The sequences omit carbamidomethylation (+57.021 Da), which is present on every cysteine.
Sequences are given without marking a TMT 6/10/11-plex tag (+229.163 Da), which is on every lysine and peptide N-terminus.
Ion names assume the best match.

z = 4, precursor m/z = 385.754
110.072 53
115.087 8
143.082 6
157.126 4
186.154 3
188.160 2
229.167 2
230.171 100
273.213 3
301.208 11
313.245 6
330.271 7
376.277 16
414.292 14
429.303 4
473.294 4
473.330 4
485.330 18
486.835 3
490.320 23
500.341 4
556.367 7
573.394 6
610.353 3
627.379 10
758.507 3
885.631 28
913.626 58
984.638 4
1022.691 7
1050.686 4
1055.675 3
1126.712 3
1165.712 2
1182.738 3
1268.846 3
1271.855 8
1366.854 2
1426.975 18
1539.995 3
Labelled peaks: [(376.277, "y1 +K"), (490.320, "y2 +N"), (627.379, "y3 +H"), (984.638, "y4 +K"), (1055.675, "y5 +A"), (1126.712, "y6 +A"), (301.208, "b1 +A"), (414.292, "b2 +I"), (485.330, "b3 +A"), (556.367, "b4 +A"), (913.626, "b5 +K"), (1050.686, "b6 +H"), (473.294, "y2-NH3"), (610.353, "y3-NH3"), (273.213, "a1"), (885.631, "a5"), (1022.691, "a6"), (1539.995, "precursor"), (115.087, "AA-CO internal"), (143.082, "AA internal"), (429.303, "AK internal"), (500.341, "AAK internal"), (110.072, "H immonium"), (230.171, "intact tag")]
Rank 1: AIAAKHNK 99%
Chemical formula: C61[13C]12H125N16[15N]3O16 | Matched intensity: 83% | Residues the ladder does not order: none

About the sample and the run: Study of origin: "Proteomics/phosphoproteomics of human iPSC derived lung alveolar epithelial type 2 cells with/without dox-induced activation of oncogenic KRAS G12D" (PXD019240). The sample was obtained from Homo sapiens. Digestion protease: trypsin. These spectra were measured on Q Exactive HF-X. The peak lists were processed by MaxQuant, which moves fragments of known charge to their 1+ m/z.